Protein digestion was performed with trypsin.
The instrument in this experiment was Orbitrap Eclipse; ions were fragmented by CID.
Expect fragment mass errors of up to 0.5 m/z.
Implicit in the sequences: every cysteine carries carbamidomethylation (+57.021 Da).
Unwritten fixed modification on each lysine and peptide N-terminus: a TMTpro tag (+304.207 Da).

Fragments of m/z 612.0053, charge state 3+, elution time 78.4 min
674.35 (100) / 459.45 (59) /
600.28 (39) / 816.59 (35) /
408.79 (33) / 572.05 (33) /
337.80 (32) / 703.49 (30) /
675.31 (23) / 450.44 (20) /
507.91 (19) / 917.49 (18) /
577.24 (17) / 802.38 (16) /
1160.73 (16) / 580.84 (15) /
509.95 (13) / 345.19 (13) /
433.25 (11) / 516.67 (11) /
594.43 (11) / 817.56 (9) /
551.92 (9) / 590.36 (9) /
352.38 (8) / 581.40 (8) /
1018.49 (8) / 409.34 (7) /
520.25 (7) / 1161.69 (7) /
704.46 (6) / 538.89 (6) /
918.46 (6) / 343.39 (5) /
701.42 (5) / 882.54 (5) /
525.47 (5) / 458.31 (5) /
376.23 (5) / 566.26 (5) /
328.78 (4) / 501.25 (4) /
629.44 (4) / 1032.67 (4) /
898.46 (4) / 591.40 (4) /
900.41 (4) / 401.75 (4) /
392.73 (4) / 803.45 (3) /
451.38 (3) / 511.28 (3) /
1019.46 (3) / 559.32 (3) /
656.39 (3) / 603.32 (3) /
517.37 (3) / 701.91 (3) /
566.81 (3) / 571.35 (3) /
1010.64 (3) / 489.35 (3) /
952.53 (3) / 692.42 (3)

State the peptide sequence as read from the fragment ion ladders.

The precursor at m/z 612.0053, charge 3+, has a neutral mass of 1832.994 Da.

y series, reading in from the C-terminus, initial value water plus a proton (19.018):
y ion 376.23: +357.21 = residues left unassigned
y ion 433.25: +57.02 = G
y ion 520.25: +87.00 = S
y ion 577.24: +56.99 = G
y ion 674.35: +97.11 = P
y ion 802.38: +128.03 = Q
y ion 917.49: +115.11 = D
y ion 1018.49: +101.00 = T
End of the y ladder to MH+: 815.51 = residues left unassigned

Start at 1.007 (a proton) and follow the b series from the N-terminus:
b2 489.35: +488.34 = a gap consistent with A + L/I, or P + S, after taking off the terminal +304.21
b3 590.36: +101.01 = T
b4 703.49: +113.13 = L/I
b5 816.59: +113.10 = L/I
b7 1032.67: +216.08 = a gap consistent with D + T, or E + S
b8 1160.73: +128.06 = Q

Together the steps give (488.34 Da)TLLTDQPGSG(357.21 Da), with each open stretch written as its mass. Each L may be isoleucine.

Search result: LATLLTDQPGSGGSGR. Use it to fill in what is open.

Gap 488.34 -> [+304.2071]-LA (488.328)
Gap 357.21 -> GSGR (357.176)
The peptide's calculated mass is 1832.992 Da.

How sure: near certain
Annotation:
337.80	y8^2
376.23	y4
401.75	y9^2
408.79	b5^2
433.25	y5
450.44	y10-18^2 or b6-18^2
459.45	y10^2
489.35	b2
509.95	y11^2
520.25	y6
559.32	y7-18
566.26	y12^2
572.05	b8-18^2
577.24	y7
580.84	b8^2
590.36	b3
591.40	b3 iso1
629.44	b9^2
674.35	y8
675.31	y8 iso1
692.42	b11-18^2
701.42	b11^2
703.49	b4
704.46	b4 iso1
802.38	y9
803.45	y9 iso1
816.59	b5
817.56	b5 iso1
900.41	y10-17
917.49	y10
918.46	y10 iso1
1018.49	y11
1019.46	y11 iso1
1032.67	b7
1160.73	b8
1161.69	b8 iso1